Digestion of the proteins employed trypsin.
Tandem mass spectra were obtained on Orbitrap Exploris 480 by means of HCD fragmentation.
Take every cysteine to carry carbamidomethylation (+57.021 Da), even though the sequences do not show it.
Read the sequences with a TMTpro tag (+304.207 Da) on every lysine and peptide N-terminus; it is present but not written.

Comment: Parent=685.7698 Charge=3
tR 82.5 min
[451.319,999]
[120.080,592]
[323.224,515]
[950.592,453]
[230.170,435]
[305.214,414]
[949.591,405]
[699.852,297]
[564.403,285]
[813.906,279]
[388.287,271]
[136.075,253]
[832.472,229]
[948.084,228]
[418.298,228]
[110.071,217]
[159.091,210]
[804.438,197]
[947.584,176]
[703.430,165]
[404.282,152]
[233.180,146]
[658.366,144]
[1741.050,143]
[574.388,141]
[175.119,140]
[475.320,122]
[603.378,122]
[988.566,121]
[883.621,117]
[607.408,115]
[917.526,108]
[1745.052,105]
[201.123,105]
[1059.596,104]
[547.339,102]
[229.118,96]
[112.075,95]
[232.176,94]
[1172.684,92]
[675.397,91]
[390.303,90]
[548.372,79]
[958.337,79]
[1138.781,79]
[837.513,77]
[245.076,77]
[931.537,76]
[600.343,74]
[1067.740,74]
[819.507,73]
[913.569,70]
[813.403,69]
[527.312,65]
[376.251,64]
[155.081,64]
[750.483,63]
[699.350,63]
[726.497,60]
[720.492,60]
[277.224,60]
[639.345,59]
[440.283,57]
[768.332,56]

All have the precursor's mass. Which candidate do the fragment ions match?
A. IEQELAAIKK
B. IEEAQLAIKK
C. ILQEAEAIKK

Option A. A count of matched b and y ions gives 13 for A, 9 for B and 8 for C.

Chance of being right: 99%
Interpreted peaks: 305.214 = tag ion | 390.303 = a1 | 418.298 = b1 | 451.319 = y1 | 547.339 = b2 | 658.366 = b3-NH3 | 675.397 = b3 | 804.438 = b4 | 819.507 = y9²⁺ | 883.621 = y2 | 917.526 = b5 | 988.566 = b6 | 1059.596 = b7 | 1067.740 = y4 | 1138.781 = y5 | 1172.684 = b8